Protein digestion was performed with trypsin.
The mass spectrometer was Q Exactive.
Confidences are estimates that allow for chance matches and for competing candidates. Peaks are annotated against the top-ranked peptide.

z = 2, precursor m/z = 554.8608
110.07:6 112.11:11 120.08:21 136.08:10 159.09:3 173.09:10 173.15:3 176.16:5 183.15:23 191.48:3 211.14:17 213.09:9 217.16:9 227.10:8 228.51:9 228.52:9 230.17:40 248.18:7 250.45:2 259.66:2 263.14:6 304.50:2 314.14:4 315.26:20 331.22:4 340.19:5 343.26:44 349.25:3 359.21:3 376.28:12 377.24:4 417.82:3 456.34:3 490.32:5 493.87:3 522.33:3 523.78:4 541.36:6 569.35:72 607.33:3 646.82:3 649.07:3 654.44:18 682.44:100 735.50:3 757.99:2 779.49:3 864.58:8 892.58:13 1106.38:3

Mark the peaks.
int. IP-CO 183.15
int. IP 211.14
y2+ 217.16
int. PE 227.10
whole tag 230.17
a1+ 315.26
int. PEI 340.19
b1+ 343.26
a3+ 541.36
b3+ 569.35
a4+ 654.44
b4+ 682.44
b5+ 779.49
a6+ 864.58
b6+ 892.58

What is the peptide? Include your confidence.
(tmt)-IPEIPLVV
Probability correct: 95%

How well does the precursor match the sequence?
Referenced to the computed m/z of 554.8626, the error is -3.2 ppm.

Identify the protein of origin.
Large ribosomal subunit protein uL4A (RPL4A, P10664), residues 145 to 152 (shared; other genes: 1).